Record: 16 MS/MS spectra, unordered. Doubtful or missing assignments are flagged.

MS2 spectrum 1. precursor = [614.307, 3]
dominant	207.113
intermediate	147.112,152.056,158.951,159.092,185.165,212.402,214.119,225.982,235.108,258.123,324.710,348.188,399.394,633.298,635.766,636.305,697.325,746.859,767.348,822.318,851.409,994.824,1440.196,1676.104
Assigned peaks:
147.112: y1
207.113: a2
235.108: b2
348.188: b3
697.325: y12++
746.859: b13++
Putative IDs:
- SFIVNYMHTQGTLNSK with an M+1 precursor: 0.90
Bond coverage: 5 of 15

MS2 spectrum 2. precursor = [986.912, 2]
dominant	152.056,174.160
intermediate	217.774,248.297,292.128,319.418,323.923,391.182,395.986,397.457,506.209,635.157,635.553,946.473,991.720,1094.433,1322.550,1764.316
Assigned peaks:
391.182: y3
506.209: y4
1094.433: y9
1322.550: y11
Putative IDs:
- ETYQQDLDDMNLDDEK with an M+1 precursor: 0.90
Bond coverage: 4 of 15

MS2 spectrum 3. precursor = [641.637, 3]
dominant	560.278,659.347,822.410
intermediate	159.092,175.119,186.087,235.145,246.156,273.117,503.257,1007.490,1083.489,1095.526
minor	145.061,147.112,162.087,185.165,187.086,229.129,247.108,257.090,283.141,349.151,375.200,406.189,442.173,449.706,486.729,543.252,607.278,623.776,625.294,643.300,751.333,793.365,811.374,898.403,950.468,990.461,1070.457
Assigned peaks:
145.061: internal-SG
159.092: imm W
175.119: y1
186.087: b2
229.129: y2-NH3
246.156: y2
273.117: internal-SGQ
283.141: b3
349.151: internal-GQY
375.200: y3
503.257: y5
543.252: y6-NH3
560.278: y6
625.294: b7-H2O
643.300: b7
659.347: y7
811.374: b8-H2O
822.410: y8
898.403: b9-H2O
950.468: y9
990.461: y10-NH3
1007.490: y10
1083.489: b11-H2O
Putative IDs:
- NAPSATTWSGQYVGGAEAR: 0.75

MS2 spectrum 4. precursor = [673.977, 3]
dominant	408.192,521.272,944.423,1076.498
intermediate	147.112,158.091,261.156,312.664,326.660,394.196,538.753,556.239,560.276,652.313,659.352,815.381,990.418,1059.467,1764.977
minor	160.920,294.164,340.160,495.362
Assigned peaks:
147.112: y1
261.156: y2
294.164: b2
326.660: b6++
340.160: internal-PNQ
408.192: b7++
521.272: y4
538.753: y9++
556.239: internal-PNQTD
652.313: b6
815.381: b7
944.423: b8
1059.467: y9-NH3
1076.498: y9
Putative IDs:
- HRN[+0.9840]GSVYEPNQTDPYNK: 0.85
Bond coverage: 7 of 16

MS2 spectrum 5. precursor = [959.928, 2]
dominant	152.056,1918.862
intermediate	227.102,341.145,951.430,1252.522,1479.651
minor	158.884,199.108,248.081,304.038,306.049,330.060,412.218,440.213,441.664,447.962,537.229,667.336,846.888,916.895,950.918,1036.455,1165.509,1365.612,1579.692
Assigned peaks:
199.108: a2
227.102: b2
341.145: b3
412.218: a4
440.213: b4
537.229: b5-NH3
667.336: b6
846.888: y15++
950.918: precursor-H2O++
951.430: precursor-NH3++
1036.455: y9
1165.509: y10
1252.522: y11
1365.612: y12
1479.651: y13
1918.862: precursor
Putative IDs:
- PENVNISEESEGRDSEK: 0.90
Bond coverage: 7 of 16

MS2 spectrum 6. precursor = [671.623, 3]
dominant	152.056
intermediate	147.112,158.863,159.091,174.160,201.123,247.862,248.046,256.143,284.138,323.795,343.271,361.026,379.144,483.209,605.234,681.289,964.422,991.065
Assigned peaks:
147.112: y1
159.091: imm W
379.144: b3
605.234: b5
681.289: y6
964.422: y8
Putative IDs:
- FAC[+57.0215]PEWQAGPWSAC[+57.0215]SEK with an M+2 precursor: 0.90
Bond coverage: 5 of 16

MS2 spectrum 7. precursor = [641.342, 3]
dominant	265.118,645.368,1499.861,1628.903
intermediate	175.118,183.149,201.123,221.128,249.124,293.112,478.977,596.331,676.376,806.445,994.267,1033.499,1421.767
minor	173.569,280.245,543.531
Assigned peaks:
175.118: y1
201.123: internal-VT
265.118: a2
293.112: b2
645.368: y11++
806.445: y14-NH3++
1499.861: y13
1628.903: y14
Putative IDs:
- YEEPIVTAWRPPGHIR with an M+1 precursor: 0.90
Bond coverage: 4 of 15

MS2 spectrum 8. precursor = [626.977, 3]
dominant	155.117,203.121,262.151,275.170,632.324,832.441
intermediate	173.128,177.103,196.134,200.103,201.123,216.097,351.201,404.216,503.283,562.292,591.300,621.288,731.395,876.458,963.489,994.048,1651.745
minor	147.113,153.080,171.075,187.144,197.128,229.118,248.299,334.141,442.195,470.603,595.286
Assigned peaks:
147.113: y1
201.123: y2-NH3
203.121: a2
216.097: internal-SQ
229.118: internal-VE
275.170: y3
404.216: y4
503.283: y5
632.324: y6
731.395: y7
832.441: y8
Putative IDs:
- VMGASQN[+0.9840]GSTITVEVEGAK: 0.85
Bond coverage: 7 of 18

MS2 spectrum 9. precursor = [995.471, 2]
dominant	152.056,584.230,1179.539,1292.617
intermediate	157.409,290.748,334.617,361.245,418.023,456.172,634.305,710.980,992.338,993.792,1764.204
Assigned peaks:
361.245: y3
456.172: b4
584.230: b5
1179.539: y9
1292.617: y10
Putative IDs:
- DPNEQLIC[+57.0215]DDWLETIK with an M+1 precursor: 0.90
Bond coverage: 5 of 15

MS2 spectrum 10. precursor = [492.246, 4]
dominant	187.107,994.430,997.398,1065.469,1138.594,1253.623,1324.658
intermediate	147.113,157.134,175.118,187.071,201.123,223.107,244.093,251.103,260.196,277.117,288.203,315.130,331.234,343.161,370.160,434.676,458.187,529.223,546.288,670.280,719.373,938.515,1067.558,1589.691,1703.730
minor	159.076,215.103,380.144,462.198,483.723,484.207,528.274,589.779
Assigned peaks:
147.113: y1
159.076: internal-DA-CO
187.071: internal-DA
187.107: a2
215.103: b2
244.093: internal-QD
260.196: y2
315.130: internal-QDA
331.234: y3
343.161: b3
458.187: b4
529.223: b5
719.373: y13++
938.515: y8
1067.558: y9
1138.594: y10
1253.623: y11
1324.658: y12
Putative IDs:
- N[+0.9840]VQDAIADAEQRGEHALK: 0.95
Bond coverage: 12 of 17

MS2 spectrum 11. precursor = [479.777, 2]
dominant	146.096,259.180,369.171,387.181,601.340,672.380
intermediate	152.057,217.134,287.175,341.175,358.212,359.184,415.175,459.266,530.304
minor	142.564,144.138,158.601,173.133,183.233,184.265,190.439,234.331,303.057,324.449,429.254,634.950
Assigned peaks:
259.180: a2
287.175: b2
358.212: b3
459.266: y5
530.304: y6
601.340: y7
672.380: y8
Putative IDs:
- [+26.0157]-LFAAAGLGGR: 0.35

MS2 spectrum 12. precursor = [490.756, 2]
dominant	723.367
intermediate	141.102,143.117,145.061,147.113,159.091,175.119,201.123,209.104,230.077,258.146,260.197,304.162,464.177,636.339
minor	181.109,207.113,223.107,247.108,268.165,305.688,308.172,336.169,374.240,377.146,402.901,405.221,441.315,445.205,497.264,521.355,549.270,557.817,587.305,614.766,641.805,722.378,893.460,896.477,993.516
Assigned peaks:
145.061: b2
147.113: y1
201.123: internal-IS
230.077: internal-N[+0.9840]N
258.146: b3
260.197: y2
374.240: y3
377.146: internal-FN[+0.9840]N
464.177: internal-SFN[+0.9840]N
636.339: y5
723.367: y6
893.460: y8
Putative IDs:
- SGISFN[+0.9840]NLK: 0.75
- SGISFNN[+0.9840]LK: 0.20

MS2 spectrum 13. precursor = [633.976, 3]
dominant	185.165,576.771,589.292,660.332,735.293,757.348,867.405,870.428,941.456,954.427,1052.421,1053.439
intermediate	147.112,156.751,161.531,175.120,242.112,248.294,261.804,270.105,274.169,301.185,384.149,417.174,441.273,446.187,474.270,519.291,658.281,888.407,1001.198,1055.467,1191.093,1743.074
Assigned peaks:
147.112: y1
474.270: y5
589.292: y6
658.281: b5
660.332: y7
757.348: b6
870.428: b7
888.407: y9
941.456: b8
Putative IDs:
- EERDQVLAANNAN[+0.9840]GQAAK: 0.98
Bond coverage: 9 of 17

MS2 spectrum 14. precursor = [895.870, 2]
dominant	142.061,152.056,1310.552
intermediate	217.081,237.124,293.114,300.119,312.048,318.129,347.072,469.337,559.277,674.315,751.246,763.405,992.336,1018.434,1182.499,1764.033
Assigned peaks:
217.081: b2
300.119: b3-H2O
318.129: b3
559.277: y5
674.315: y6
1018.434: y10
1310.552: y12
Putative IDs:
- SETYEYDASADTPAS[+27.9949]R: 0.25
- SETYEYDASADT[+27.9949]PASR: 0.15

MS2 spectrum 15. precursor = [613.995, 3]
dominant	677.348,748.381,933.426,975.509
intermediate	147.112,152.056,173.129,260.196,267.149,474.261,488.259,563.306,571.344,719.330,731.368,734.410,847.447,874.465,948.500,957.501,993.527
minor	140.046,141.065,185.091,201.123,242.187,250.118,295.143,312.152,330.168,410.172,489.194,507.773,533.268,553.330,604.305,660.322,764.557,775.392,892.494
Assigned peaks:
147.112: y1
173.129: internal-TV-CO
201.123: internal-TV
242.187: b2
260.196: y2
330.168: y6-H2O++
488.259: b9-H2O++
553.330: b5-H2O
563.306: y5
571.344: b5
660.322: y6-NH3
677.348: y6
731.368: y7-NH3
734.410: b6
748.381: y7
847.447: y8
874.465: b8-H2O
948.500: y9
975.509: b9-H2O
993.527: b9
Putative IDs:
- KLDTIYGTTVANSSQ[+0.9840]LK: 0.95
Bond coverage: 10 of 16

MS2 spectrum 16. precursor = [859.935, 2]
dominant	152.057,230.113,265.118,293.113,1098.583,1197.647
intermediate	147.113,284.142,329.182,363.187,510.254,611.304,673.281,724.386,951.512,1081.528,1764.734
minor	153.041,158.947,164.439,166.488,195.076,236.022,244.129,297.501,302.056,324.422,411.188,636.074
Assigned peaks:
147.113: y1
230.113: internal-TQ
265.118: a2
293.113: b2
329.182: internal-TQV
363.187: y3
510.254: y4
611.304: y5
724.386: y6
951.512: y8
1098.583: y9
1197.647: y10
Putative IDs:
- YETQVFNILTFSEK: 0.99
Bond coverage: 9 of 13

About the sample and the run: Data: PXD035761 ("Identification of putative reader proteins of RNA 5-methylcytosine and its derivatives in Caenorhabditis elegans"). This sample is of Caenorhabditis elegans origin. RNA pulldown study to find proteins that read 5-methylcytosine (m5C) and its oxidised derivatives (hm5C, hm5Cm, f5C) in C. elegans. Biotinylated RNA baits carrying modified cytosines in single-strand, double-strand and loop contexts were incubated with whole-worm lysates from gravid adults, with beads-only and unmodified-C baits as controls, in biological triplicate. Digest: trypsin. Analysis was carried out on Q Exactive. Fragment m/z values are singly charged equivalents where a charge could be assigned, and as recorded otherwise.